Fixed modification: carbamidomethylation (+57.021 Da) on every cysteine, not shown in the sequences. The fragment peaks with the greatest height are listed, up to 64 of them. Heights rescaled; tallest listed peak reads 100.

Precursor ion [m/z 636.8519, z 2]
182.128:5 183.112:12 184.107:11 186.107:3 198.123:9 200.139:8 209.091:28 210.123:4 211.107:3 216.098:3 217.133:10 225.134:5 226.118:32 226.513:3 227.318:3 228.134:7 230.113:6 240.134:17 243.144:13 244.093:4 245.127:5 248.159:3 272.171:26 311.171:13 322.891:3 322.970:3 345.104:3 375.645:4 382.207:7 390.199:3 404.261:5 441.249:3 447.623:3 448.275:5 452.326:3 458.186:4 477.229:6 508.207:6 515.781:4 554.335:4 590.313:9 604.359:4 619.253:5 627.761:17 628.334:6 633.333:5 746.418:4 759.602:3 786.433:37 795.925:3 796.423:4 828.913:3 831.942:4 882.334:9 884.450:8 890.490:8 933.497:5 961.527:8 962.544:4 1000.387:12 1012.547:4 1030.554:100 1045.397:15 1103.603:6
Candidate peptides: {"NKPFPVLSQDK": "high"}
Modified residues: none | Chemical formula: C58H93N15O17 | Mass error: +1.5 ppm | Intensity explained: 40% | Backbone bonds with an ion: 6 of 10 | Protein match: Exocyst complex protein EXO70 (CTHT_0034090, G0S641) | Taxon: Chaetomium thermophilum | Neutral mass: 1271.689 Da | Residues the ladder does not order: N1-K2, P5-V6, Q9-K11
Identified fragments:
182.128 5 ?
183.112 12 ?
184.107 11 ?
186.107 3 ?
198.123 9 ?
200.139 8 ?
209.091 28 ?
210.123 4 ?
211.107 3 ?
216.098 3 ?
217.133 10 ?
225.134 5 b2-H2O
226.118 32 b2-NH3
226.513 3 ?
227.318 3 ?
228.134 7 ?
230.113 6 ?
240.134 17 ?
243.144 13 b2
244.093 4 ?
245.127 5 ?
248.159 3 ?
272.171 26 ?
311.171 13 ?
322.891 3 ?
322.970 3 ?
345.104 3 ?
375.645 4 ?
382.207 7 ?
390.199 3 y3
404.261 5 ?
441.249 3 int(PFPV)
447.623 3 ?
448.275 5 ?
452.326 3 ?
458.186 4 ?
477.229 6 y4
508.207 6 ?
515.781 4 y9++
554.335 4 int(PFPVL)
590.313 9 y5
604.359 4 ?
619.253 5 ?
627.761 17 ?
628.334 6 prec-NH3++
633.333 5 ?
746.418 4 ?
759.602 3 ?
786.433 37 y7
795.925 3 ?
796.423 4 ?
828.913 3 ?
831.942 4 ?
882.334 9 ?
884.450 8 ?
890.490 8 ?
933.497 5 y8
961.527 8 ?
962.544 4 ?
1000.387 12 ?
1012.547 4 y9-H2O
1030.554 100 y9
1045.397 15 ?
1103.603 6 ?

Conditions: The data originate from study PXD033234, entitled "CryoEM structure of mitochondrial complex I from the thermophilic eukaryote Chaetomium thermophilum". The specimen is from Thermochaetoides thermophila. Conditions of this sample: material: purified mitochondrial complex I. Protease: trypsin. Fragmentation by HCD; spectra measured on Orbitrap Fusion Lumos.